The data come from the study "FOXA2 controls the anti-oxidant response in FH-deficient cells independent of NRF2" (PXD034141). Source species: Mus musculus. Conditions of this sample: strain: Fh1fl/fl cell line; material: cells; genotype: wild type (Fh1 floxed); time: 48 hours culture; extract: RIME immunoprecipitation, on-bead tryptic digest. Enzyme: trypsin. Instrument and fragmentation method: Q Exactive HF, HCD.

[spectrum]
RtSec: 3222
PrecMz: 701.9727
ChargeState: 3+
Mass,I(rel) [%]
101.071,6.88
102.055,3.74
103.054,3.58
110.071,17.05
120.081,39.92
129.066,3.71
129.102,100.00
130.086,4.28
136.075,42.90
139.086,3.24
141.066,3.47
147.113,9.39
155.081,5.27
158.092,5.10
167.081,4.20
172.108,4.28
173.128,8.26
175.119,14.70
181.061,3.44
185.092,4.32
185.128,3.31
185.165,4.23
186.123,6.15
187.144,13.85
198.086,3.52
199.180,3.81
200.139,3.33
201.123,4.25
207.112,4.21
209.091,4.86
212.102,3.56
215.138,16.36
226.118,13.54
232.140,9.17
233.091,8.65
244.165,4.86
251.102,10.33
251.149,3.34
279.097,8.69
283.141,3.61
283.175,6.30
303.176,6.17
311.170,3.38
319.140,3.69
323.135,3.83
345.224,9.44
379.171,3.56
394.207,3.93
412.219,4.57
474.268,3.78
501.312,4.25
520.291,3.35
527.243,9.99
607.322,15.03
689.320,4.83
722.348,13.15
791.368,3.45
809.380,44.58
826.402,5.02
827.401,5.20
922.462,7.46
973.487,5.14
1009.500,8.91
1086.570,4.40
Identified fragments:
y1 +R 175.119
y4 +MTL 520.291
y5 +S 607.322
y6 +D 722.348
y7 +S 809.380
y8 +L 922.462
y9 +S 1009.500
b2 +YD 279.097
y1-NH3 158.092
y3-H2O++ 186.123
y7-H2O 791.368
a2 251.102
internal PGHS 379.171
Imm-H 110.071
Imm-F 120.081
Imm-Y 136.075
Proposed peptide: YDPGHSFSGM[Oxidation]SLSDSMTLR
Reliability: fairly high, 90%
Not ruled out: none in contention
PTMs: oxidation on M10; Molecular formula: C88H134N24O32S2; Theoretical neutral mass: 2102.9037 Da; Matched intensity: 40%; Protein's organism: Mus musculus; Measured neutral mass: 2102.896 Da; Residues the ladder does not order: Y1-D2, P3-M10, M16-L18